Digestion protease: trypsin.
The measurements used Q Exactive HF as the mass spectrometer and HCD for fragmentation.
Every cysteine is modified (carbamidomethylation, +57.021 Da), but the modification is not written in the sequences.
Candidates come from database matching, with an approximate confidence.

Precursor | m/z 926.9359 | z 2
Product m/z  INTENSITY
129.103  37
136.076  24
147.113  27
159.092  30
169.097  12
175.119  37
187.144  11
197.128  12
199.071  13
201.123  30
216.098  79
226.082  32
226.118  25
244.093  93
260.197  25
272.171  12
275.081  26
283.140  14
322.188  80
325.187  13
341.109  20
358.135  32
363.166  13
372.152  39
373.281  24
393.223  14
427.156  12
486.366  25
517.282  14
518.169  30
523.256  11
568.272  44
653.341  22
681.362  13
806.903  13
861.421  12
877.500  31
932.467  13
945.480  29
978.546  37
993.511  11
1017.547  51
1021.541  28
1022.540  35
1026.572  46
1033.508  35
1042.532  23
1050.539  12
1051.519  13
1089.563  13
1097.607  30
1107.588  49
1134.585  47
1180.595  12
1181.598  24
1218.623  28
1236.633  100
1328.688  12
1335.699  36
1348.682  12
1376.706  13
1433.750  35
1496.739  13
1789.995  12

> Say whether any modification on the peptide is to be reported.
None.

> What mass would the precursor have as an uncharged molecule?
Computed: 1851.857 Da. Method: (m/z − 1.00728) × 2.

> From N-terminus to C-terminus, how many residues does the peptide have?
15 residues.

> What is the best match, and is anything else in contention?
{"NENCVEETFEDLLLK": "secure, 99%"}

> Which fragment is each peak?
129.10 -> y1-H2O, 147.11 -> y1, 216.10 -> a2, 226.08 -> b2-H2O, 244.09 -> b2, 260.20 -> y2, 341.11 -> b3-NH3, 358.14 -> b3, 373.28 -> y3, 486.37 -> y4, 518.17 -> b4, 877.50 -> y7, 978.55 -> y8, 1089.56 -> y9-H2O, 1107.59 -> y9, 1218.62 -> y10-H2O, 1236.63 -> y10, 1335.70 -> y11

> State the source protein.
Zinc finger C3H1 domain-containing protein (ZFC3H1, O60293), residues 217 to 231.

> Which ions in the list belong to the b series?
b2, b3 and b4.

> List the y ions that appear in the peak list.
y1, y2, y3, y4, y7, y8, y9, y10 and y11.